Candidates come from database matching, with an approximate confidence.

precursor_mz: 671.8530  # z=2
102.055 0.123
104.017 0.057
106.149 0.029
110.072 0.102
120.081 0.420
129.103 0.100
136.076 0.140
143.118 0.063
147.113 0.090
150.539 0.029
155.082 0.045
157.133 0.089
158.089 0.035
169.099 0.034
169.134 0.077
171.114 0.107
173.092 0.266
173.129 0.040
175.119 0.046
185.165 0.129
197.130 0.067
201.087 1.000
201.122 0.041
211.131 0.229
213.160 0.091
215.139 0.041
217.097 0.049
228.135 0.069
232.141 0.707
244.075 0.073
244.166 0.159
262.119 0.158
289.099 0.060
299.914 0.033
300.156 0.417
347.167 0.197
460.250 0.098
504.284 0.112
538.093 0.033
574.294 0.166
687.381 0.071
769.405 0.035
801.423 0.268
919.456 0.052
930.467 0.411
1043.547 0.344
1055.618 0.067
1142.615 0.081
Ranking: {"AEVLENLNLN(+0.98)GR": 0.99}
Modifications: deamidation on N10 | Formula: C56H95N17O21 | Mass error: +1.9 ppm | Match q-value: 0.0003 | Protein's organism: Bacillus subtilis | Order not shown by the fragments: A1-E2
Annotated peaks:
102.055 → imm E
173.092 → a(2)
175.119 → y(1)
185.165 → int(VL-28)
201.087 → b(2)
213.160 → int(VL)
228.135 → int(NL)
232.141 → y(2)
300.156 → b(3)
347.167 → y(3)
460.250 → y(4)
574.294 → y(5)
687.381 → y(6)
769.405 → b(7)
801.423 → y(7)
930.467 → y(8)
1043.547 → y(9)
1142.615 → y(10)

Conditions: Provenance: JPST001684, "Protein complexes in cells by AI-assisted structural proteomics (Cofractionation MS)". The sample analysed here came from Bacillus subtilis subsp. subtilis str. 168. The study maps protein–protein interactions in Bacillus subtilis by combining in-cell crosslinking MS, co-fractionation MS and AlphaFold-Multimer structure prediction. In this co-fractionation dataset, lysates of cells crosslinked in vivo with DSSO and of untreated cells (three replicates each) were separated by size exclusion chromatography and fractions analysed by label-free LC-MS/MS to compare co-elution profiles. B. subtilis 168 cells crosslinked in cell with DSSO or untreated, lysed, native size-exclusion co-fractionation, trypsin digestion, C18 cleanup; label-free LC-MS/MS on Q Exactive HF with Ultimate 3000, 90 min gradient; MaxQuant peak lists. Conditions of this sample: strain: 168. Digestion enzyme: trypsin.